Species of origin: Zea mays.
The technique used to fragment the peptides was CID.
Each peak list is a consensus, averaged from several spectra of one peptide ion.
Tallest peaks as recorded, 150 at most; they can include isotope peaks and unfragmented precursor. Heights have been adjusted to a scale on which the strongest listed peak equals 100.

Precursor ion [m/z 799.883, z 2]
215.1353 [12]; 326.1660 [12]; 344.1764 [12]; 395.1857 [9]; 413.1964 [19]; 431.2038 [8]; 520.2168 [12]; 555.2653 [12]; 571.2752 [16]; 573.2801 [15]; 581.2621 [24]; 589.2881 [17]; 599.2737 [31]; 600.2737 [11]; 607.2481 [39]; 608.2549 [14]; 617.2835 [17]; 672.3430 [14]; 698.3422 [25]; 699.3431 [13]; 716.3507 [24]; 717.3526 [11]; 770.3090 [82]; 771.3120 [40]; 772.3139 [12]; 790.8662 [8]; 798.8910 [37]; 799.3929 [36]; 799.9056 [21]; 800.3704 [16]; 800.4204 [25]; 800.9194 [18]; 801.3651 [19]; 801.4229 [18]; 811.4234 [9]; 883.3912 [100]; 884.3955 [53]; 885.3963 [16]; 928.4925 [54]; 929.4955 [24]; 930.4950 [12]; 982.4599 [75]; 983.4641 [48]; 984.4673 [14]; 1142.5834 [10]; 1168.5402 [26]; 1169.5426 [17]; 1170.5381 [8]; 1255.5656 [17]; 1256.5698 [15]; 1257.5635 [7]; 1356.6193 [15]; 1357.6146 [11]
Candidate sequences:
- ELTSWVIYSDEEK - high, 99%
PTMs: none
Molecular formula: C72H107N15O26
Matched intensity: 69%
Order taken from the database: E1-L2, D10-K13
Peak identities: 215.1353 a2, 326.1660 b3-H2O, 344.1764 b3, 413.1964 b4-H2O, 431.2038 b4, 520.2168 y4, 589.2881 a5, 599.2737 b5-H2O, 600.2737 b5-H2O isotope, 607.2481 y5, 608.2549 y5 isotope, 617.2835 b5, 698.3422 b6-H2O, 699.3431 b6-H2O isotope, 716.3507 b6, 717.3526 b6 isotope, 770.3090 y6, 771.3120 y6 isotope, 772.3139 y6 2nd isotope, 790.8662 parent-H2O++, 811.4234 b7-H2O, 883.3912 y7, 884.3955 y7 isotope, 885.3963 y7 2nd isotope, 982.4599 y8, 983.4641 y8 isotope, 984.4673 y8 2nd isotope, 1168.5402 y9, 1169.5426 y9 isotope, 1170.5381 y9 2nd isotope, 1255.5656 y10, 1256.5698 y10 isotope, 1257.5635 y10 2nd isotope, 1356.6193 y11, 1357.6146 y11 isotope